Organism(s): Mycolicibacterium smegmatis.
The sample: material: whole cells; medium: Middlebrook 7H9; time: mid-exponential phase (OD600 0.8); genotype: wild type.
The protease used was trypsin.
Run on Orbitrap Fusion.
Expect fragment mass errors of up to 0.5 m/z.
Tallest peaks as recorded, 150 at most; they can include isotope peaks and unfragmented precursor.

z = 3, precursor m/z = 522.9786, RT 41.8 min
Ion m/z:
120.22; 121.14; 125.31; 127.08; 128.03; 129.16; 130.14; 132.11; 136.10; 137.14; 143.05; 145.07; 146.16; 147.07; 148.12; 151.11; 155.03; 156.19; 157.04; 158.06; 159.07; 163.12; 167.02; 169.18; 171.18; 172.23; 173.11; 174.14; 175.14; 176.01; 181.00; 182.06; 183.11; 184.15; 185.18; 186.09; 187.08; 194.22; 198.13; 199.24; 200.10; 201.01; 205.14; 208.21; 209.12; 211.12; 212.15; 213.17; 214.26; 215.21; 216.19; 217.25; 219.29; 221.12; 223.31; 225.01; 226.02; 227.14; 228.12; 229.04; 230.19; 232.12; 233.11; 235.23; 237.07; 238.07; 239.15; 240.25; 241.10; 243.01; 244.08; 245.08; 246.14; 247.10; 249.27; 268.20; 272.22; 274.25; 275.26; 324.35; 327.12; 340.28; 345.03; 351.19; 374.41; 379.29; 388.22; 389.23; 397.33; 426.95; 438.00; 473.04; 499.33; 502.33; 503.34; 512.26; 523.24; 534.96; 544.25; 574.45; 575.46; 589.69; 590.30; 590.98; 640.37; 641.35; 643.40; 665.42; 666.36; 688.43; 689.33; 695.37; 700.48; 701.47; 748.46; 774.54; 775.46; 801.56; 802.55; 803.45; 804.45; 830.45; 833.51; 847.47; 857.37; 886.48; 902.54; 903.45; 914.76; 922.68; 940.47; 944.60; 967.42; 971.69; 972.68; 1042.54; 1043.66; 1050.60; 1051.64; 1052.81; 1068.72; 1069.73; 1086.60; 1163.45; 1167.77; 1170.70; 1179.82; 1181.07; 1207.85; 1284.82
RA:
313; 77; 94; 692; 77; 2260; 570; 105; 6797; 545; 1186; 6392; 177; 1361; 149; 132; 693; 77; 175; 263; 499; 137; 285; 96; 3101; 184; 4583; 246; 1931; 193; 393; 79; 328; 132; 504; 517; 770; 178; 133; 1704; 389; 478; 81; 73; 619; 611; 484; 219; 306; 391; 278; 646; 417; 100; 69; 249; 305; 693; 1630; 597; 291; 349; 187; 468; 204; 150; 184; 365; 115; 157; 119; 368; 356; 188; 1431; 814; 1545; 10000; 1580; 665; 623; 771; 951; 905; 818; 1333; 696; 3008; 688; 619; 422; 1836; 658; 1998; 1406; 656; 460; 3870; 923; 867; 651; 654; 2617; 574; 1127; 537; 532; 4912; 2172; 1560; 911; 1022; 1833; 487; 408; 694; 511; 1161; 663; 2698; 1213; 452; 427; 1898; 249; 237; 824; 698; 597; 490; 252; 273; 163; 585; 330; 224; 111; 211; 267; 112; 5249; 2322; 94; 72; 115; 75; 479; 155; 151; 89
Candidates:
- TAVVQPGLLNAEVKK [99%]
Theoretical neutral mass: 1565.9141 Da
Explained intensity: 31%
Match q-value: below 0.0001
Protein match: Glycolate oxidase FAD-linked subunit (MSMEI_4909, I7FRG0)
Location: 105-119
Taxon: Mycolicibacterium smegmatis
Neutral mass: 1565.914 Da
Assigned peaks:
- y1, 147.07
- y2, 275.26
- y3, 374.41
- y4, 503.34
- y5, 574.45
- y6, 688.43
- y6^2, 345.03
- y7, 801.56
- y7^3, 268.20
- y8, 914.76
- y9, 971.69
- y10, 1068.72
- y10^2, 534.96
- b2, 173.11
- b3, 272.22
- b5, 499.33
- y1-H2O, 129.16
- b8-H2O, 748.46
- a2, 145.07
- y6 M+1, 689.33
- y7 M+1, 802.55
- y9 M+1, 972.68
- y10 M+1, 1069.73